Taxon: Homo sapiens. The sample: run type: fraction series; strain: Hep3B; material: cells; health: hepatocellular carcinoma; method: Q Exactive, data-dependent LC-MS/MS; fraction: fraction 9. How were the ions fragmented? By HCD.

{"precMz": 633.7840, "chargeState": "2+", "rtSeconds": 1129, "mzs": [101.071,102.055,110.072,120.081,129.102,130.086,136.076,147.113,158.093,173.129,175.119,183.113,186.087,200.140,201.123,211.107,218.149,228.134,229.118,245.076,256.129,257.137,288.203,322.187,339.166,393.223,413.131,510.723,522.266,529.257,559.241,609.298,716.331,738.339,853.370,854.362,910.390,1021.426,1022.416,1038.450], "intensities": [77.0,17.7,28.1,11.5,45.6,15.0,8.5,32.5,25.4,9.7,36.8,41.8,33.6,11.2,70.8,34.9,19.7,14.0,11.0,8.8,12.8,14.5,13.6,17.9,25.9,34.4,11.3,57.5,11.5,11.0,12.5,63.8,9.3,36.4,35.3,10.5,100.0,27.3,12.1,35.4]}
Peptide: EVQGN[Deamidated]ESEAFR
Posterior probability: 99%
PTMs: deamidation on N5 | Mass error: +0.8 ppm | Intensity explained: 72% | Backbone bonds with an ion: 9 of 10 | Residues the ladder does not order: E1-V2
Fragment assignments:
  101.071 Imm-Q
  102.055 a(1)
  120.081 Imm-F
  158.093 y(1)-NH3
  175.119 y(1)
  186.087 int QG
  200.140 int VQ-CO
  201.123 a(2)
  211.107 b(2)-H2O
  228.134 int VQ
  229.118 b(2)
  245.076 int N[Deamidated]E
  322.187 y(2)
  339.166 b(3)-H2O
  393.223 y(3)
  510.723 y(9)-H2O(2+)
  522.266 y(4)
  609.298 y(5)
  738.339 y(6)
  853.370 y(7)
  910.390 y(8)
  1021.426 y(9)-NH3
  1038.450 y(9)